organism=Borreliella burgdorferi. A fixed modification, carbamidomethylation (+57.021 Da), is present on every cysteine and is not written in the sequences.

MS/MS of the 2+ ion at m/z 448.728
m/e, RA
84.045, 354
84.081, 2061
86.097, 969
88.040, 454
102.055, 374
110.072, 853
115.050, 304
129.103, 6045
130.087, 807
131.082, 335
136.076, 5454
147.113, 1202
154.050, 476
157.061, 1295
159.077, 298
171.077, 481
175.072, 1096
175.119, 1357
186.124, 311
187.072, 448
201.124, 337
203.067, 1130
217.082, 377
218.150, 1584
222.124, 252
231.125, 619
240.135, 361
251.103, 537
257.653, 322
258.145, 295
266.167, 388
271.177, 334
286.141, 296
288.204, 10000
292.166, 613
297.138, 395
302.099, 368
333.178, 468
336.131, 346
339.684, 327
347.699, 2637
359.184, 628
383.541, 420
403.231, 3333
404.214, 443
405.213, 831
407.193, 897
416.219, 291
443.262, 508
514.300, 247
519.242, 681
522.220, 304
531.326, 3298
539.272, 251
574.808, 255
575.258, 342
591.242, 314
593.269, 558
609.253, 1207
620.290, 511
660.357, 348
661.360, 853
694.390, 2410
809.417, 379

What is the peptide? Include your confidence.
SN[+0.9840]YKDLR - 99%

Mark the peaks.
y1 (175.119) | y2 (288.204) | y3 (403.231) | y4 (531.326) | y4++ (266.167) | y5 (694.390) | y5++ (347.699) | y6 (809.417) | y6++ (405.213) | b2 (203.067) | b5 (609.253) | y2-NH3 (271.177) | y4-NH3 (514.300) | y4-NH3++ (257.653) | b5-H2O (591.242) | a2 (175.072) | internal YK (292.166) | internal N[+0.9840]YK (407.193) | internal N[+0.9840]YKD (522.220) | K-NH3 immonium (84.081) | L/I immonium (86.097) | D immonium (88.040) | Y immonium (136.076)

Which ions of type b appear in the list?
b2 and b5.